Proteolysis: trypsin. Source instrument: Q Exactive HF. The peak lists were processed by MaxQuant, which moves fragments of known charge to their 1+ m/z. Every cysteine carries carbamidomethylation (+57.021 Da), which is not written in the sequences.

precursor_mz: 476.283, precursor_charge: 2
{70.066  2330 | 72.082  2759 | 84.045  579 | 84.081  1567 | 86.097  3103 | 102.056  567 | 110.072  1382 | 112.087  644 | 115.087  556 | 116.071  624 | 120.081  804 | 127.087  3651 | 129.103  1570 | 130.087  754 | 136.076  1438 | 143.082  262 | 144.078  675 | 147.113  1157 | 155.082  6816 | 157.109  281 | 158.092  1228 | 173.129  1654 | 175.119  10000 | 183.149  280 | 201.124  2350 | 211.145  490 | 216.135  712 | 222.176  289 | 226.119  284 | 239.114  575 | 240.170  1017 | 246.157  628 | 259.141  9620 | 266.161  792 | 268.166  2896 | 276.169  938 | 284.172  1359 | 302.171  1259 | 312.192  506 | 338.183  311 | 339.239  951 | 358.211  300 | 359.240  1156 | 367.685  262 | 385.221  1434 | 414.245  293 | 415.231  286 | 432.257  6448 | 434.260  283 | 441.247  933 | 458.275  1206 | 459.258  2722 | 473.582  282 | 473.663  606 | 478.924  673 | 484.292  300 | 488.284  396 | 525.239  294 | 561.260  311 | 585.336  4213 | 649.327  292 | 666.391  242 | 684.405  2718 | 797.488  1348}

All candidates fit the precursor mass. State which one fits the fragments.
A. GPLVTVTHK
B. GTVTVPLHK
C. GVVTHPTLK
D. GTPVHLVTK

Final answer: A, GPLVTVTHK. Matching b and y ions: 9 for A, 2 for B, 1 for C and 1 for D.

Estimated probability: 99%
Assignments: 147.113 -> y_1+, 284.172 -> y_2+, 385.221 -> y_3+, 484.292 -> y_4+, 585.336 -> y_5+, 684.405 -> y_6+, 797.488 -> y_7+, 155.082 -> b_2+, 268.166 -> b_3+, 129.103 -> y_1-H2O+, 130.087 -> y_1-NH3+, 266.161 -> y_2-H2O+, 666.391 -> y_6-H2O+, 127.087 -> a_2+, 240.170 -> a_3+, 302.171 -> TVT internal, 338.183 -> VTH internal, 70.066 -> P immonium, 72.082 -> V immonium, 84.081 -> K-NH3 immonium, 86.097 -> L/I immonium, 110.072 -> H immonium